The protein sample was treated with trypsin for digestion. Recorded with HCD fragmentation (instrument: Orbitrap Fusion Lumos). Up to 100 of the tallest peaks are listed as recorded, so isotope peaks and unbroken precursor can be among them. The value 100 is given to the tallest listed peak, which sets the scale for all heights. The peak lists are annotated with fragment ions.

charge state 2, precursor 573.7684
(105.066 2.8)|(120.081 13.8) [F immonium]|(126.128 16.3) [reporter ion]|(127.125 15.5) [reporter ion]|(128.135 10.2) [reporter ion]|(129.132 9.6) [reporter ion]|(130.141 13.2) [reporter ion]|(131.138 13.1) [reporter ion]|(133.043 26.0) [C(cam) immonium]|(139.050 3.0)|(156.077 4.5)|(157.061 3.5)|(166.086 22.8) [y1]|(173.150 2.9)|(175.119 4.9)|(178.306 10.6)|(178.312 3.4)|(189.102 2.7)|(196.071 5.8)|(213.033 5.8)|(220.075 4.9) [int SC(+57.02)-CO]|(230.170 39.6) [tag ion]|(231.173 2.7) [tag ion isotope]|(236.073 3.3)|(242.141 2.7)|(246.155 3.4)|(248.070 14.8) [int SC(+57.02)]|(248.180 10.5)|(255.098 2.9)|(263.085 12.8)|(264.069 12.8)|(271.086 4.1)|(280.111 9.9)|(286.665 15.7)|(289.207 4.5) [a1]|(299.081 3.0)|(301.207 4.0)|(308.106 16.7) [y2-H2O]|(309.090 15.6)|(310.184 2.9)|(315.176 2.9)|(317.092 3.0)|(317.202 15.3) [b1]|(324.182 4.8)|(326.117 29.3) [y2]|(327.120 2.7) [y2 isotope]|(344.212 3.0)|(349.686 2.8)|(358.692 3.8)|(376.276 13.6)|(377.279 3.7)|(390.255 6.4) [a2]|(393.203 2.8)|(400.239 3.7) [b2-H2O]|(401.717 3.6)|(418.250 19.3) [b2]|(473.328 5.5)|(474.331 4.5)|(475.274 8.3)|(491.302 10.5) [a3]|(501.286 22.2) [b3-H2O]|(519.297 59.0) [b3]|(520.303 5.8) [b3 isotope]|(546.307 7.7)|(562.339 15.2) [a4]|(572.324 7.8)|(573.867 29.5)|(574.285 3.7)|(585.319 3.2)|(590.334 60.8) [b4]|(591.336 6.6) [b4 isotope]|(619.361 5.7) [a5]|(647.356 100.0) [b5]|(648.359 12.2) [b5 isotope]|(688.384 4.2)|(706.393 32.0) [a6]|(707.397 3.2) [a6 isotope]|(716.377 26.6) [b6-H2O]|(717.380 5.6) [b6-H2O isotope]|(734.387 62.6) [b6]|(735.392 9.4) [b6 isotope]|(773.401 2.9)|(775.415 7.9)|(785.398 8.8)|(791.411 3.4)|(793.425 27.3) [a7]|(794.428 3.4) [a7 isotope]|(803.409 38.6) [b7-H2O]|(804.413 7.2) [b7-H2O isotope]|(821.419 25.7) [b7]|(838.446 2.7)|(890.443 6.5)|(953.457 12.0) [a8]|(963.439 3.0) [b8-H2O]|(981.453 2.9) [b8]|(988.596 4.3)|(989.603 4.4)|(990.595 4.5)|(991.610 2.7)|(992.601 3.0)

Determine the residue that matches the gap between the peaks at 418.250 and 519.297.
The interval measures 101.047 and matches threonine (T), residue mass 101.048.

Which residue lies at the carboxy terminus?
F = phenylalanine.

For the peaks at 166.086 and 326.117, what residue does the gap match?
The gap amounts to 160.031; the matching residue is cysteine (C) with carbamidomethylation at residue mass 160.031.

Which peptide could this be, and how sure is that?
(+229.16)-STTAGSSC(+57.02)F, 99%

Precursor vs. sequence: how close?
The deviation from the calculated m/z of 573.7686 is -0.3 ppm.

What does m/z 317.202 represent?
The peak at m/z 317.202 belongs to b1, i.e. the first residue (S), charge 1+.

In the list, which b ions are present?
b1, b2, b3, b4, b5, b6, b7 and b8.

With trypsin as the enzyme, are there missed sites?
The peptide contains none.